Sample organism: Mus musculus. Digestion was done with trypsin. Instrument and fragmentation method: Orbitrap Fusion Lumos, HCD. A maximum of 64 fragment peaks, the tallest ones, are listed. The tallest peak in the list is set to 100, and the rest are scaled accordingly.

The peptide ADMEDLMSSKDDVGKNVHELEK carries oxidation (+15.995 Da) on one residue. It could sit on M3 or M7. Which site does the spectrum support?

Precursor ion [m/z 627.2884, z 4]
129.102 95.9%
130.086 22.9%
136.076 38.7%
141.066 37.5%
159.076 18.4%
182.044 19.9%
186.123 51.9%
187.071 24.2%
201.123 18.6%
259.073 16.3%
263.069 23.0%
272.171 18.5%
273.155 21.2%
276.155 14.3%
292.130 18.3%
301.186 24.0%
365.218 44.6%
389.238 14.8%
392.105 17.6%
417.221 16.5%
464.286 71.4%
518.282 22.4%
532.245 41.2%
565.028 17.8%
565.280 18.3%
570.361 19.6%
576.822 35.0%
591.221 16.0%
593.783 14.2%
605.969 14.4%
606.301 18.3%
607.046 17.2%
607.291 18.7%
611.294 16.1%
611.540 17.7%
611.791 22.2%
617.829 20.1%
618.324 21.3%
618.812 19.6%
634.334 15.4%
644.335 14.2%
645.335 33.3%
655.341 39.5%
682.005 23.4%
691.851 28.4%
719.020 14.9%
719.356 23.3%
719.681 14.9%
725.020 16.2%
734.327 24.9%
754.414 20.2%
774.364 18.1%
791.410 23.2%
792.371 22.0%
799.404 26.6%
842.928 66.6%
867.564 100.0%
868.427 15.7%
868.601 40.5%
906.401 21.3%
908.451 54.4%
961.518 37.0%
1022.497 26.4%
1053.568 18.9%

When tested against y18³⁺ at 682.005, y16²⁺ at 908.451 and y18²⁺ at 1022.497, the placement at M3 holds and the placement at M7 does not. It is on M3, making the peptide ADM(+15.99)EDLMSSKDDVGKNVHELEK.

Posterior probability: 95%
Other possibilities: ADMEDLM(+15.99)SSKDDVGKNVHELEK 5%
Fragment matches (first sequence):
ion	m/z
y2	276.155
y3	389.238
y4	518.282
y5	655.341
y6	754.414
y9	1053.568
y10²⁺	576.822
y11²⁺	634.334
y12²⁺	691.851
y14²⁺	799.404
y15²⁺	842.928
y16²⁺	908.451
y16³⁺	605.969
y18²⁺	1022.497
y18³⁺	682.005
y19³⁺	725.020
b2	187.071
y1-H2O	129.102
y1-NH3	130.086
a2	159.076
p-CH4SO⁴⁺	611.294
y16³⁺ 13C	606.301
p-CH4SO⁴⁺ 13C	611.540
p-CH4SO⁴⁺ 13C2	611.791